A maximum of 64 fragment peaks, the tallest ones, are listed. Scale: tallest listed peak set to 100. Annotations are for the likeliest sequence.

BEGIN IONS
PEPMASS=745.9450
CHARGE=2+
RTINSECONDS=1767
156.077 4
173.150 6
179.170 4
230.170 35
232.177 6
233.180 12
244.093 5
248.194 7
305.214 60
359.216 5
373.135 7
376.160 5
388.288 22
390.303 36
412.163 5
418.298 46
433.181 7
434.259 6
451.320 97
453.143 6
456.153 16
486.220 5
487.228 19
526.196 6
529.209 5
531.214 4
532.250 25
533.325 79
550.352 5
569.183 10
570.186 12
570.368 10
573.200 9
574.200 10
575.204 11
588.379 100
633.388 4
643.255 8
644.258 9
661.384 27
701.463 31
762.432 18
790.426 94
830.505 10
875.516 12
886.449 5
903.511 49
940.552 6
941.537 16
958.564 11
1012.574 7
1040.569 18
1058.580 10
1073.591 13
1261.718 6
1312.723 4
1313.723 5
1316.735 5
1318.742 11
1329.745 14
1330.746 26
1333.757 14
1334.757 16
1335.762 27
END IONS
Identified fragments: 588.38 (y2) | 451.32 (y1) | 790.43 (b4) | 533.33 (b2) | 305.21 (whole tag) | 903.51 (b5) | 418.30 (b1) | 390.30 (a1) | 701.46 (y3) | 661.38 (b3) | 762.43 (a4) | 1040.57 (b6) | 941.54 (y5-NH3) | 1073.59 (y6) | 875.52 (a5) | 958.56 (y5) | 570.37 (y2-H2O) | 830.51 (y4) | 1012.57 (a6) | 373.14 (DQE internal) | 940.55 (y5-H2O) | 486.22 (DQEI internal) | 244.09 (DQ internal) | 633.39 (a3)
Proposed peptide: (+304.21)-IDQEIHK(+304.21)
Probability correct: 0.99
Chemical formula: C54[13C]14H113N13[15N]4O19; Precursor mass error: +0.3 ppm; Share of listed intensity explained: 65%; Bond coverage: 6 of 6; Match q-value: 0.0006; Species: Rattus norvegicus

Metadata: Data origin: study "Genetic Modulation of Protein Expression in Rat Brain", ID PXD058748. Sample origin: Rattus norvegicus. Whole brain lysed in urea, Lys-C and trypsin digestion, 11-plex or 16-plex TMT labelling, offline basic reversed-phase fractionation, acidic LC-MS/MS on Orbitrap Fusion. Recorded for this sample: material: whole brain. The proteins were cleaved with trypsin. Spectra from Orbitrap Fusion, fragmentation method HCD.